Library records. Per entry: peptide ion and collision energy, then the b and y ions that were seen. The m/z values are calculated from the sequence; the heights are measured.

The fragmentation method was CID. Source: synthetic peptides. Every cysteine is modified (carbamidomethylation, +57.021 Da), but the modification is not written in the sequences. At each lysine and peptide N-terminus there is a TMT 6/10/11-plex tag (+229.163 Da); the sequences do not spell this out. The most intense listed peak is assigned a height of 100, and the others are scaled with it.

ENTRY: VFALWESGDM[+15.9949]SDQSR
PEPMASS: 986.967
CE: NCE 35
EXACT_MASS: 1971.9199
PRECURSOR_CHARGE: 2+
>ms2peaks
329.239(23)(b1) 390.210(50)(y3) 476.307(29)(b2) 505.237(5)(y4) 547.344(56)(b3)
592.269(7)(y5) 657.257(3)(y11(2+)) 660.428(76)(b4) 739.304(59)(y6) 749.317(2)(y13(2+))
846.508(38)(b5) 854.331(5)(y7) 911.352(23)(y8) 975.550(44)(b6) 998.384(22)(y9)
1062.582(19)(b7) 1119.604(5)(b8) 1127.427(24)(y10) 1234.631(100)(b9) 1313.506(55)(y11)
1381.666(5)(b10) 1426.590(19)(y12) 1468.698(2)(b11) 1497.627(16)(y13) 1583.725(38)(b12)
1644.696(30)(y14) 1711.783(3)(b13) 1798.816(7)(b14)